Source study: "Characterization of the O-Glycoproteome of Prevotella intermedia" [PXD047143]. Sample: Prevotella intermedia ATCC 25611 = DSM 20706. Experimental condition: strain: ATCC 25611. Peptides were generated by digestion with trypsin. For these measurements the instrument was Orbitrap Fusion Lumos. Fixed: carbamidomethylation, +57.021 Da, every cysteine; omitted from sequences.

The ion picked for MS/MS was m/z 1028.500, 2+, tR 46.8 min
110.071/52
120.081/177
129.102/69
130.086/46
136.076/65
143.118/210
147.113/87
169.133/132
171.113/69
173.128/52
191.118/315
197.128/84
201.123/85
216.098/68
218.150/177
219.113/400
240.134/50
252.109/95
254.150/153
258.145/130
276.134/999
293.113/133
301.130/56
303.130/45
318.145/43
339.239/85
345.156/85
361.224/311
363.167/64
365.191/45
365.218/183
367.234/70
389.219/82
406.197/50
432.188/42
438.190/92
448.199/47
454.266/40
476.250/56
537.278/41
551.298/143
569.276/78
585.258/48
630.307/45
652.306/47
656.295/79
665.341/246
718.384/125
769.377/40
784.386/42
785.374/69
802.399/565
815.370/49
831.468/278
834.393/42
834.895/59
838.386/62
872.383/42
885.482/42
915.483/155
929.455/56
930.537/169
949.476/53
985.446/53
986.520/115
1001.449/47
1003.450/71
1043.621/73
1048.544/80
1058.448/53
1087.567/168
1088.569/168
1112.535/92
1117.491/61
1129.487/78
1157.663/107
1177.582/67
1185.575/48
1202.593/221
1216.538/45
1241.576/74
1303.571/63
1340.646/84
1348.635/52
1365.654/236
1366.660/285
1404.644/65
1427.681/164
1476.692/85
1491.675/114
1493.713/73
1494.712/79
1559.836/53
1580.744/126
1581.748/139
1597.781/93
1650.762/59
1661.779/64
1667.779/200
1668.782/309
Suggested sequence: AFGISSQYDTAIHNWFAK (high, 99%)
Calculated monoisotopic mass: 2054.9850 Da
Matched intensity: 66%
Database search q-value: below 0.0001
Residues whose order the peaks leave open: A1-F2
Peak assignments: 147.113 -> y1; 218.150 -> y2; 365.218 -> y3; 551.298 -> y4; 665.341 -> y5; 802.399 -> y6; 915.483 -> y7; 986.520 -> y8; 1087.567 -> y9; 1202.593 -> y10; 1365.654 -> y11; 1493.713 -> y12; 1580.744 -> y13; 1667.779 -> y14; 834.393 -> y14 2+; 219.113 -> b2; 276.134 -> b3; 389.219 -> b4; 476.250 -> b5; 129.102 -> y1-H2O; 130.086 -> y1-NH3; 201.123 -> y2-NH3; 785.374 -> y6-NH3; 1185.575 -> y10-NH3; 1348.635 -> y11-NH3; 1476.692 -> y12-NH3; 1650.762 -> y14-NH3; 191.118 -> a2; 361.224 -> a4; 143.118 -> internal-GI-CO; 171.113 -> internal-GI; 216.098 -> internal-SQ; 240.134 -> internal-GIS-H2O; 252.109 -> internal-HN; 258.145 -> internal-GIS; 301.130 -> internal-NW; 303.130 -> internal-SSQ; 365.191 -> internal-IHN; 438.190 -> internal-HNW; 448.199 -> internal-NWF; 585.258 -> internal-HNWF; 110.071 -> Imm-H; 120.081 -> Imm-F; 136.076 -> Imm-Y; 834.895 -> y14 2+ M+1; 1088.569 -> y9 M+1; 1366.660 -> y11 M+1; 1494.712 -> y12 M+1; 1581.748 -> y13 M+1; 1668.782 -> y14 M+1